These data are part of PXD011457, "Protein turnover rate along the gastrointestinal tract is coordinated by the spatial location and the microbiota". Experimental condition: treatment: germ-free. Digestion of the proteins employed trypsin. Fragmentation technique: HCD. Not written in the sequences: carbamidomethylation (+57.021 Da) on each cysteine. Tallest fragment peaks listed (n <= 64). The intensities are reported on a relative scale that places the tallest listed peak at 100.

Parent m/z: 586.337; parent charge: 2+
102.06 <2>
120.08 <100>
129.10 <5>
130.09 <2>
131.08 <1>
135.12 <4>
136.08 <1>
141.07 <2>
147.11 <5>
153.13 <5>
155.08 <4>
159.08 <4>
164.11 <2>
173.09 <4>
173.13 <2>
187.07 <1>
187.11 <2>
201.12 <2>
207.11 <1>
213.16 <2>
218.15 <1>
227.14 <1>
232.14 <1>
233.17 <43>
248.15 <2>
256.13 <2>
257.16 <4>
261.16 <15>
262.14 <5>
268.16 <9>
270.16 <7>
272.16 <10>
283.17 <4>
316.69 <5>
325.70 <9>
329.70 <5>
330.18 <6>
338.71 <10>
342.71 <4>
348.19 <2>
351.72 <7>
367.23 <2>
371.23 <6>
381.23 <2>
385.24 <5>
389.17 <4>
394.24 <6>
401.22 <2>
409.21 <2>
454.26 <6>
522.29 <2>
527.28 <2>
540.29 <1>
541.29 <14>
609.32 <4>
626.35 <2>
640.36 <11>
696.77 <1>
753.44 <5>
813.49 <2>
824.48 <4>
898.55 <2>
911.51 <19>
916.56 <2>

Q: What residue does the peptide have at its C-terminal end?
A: Lysine, written K.

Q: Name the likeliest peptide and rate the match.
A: {"FLSAIVSSVDK[Label:13C(6)]": 0.99}

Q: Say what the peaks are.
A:
| m/z | ion |
|---|---|
| 120.08 | imm(F) |
| 131.08 | internal SA-28 |
| 135.12 | y1-18 |
| 141.07 | internal SA-18 |
| 153.13 | y1 |
| 159.08 | internal SA |
| 173.13 | internal LS-28 |
| 187.11 | internal VS |
| 201.12 | internal LS |
| 213.16 | internal IV |
| 233.17 | a2 |
| 261.16 | b2 |
| 268.16 | y2 |
| 272.16 | internal LSA |
| 330.18 | b3-18 |
| 348.19 | b3 |
| 367.23 | y3 |
| 371.23 | internal SAIV |
| 389.17 | internal SSVD |
| 401.22 | b4-18 |
| 454.26 | y4 |
| 541.29 | y5 |
| 640.36 | y6 |
| 753.44 | y7 |
| 824.48 | y8 |
| 911.51 | y9 |

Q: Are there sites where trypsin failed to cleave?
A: No site was missed.

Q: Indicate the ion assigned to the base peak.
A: m/z 120.08 is identified as imm(F), representing the immonium ion of phenylalanine.